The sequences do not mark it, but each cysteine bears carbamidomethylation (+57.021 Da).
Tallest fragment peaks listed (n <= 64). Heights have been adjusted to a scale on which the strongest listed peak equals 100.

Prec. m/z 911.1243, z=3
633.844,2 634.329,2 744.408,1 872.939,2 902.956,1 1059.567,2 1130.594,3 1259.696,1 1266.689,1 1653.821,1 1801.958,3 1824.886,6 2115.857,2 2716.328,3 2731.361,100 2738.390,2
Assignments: prec = 2731.361, y11 = 1130.594, y10 = 1059.567
Possible peptides:
1. FSSHGCKELENALKAASGTQNNVLR | uncertain
Neutral mass: 2730.351 Da

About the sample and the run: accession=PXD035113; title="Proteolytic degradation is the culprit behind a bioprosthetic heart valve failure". This sample is of Homo sapiens origin. Protease: trypsin. The peptides were measured on maXis.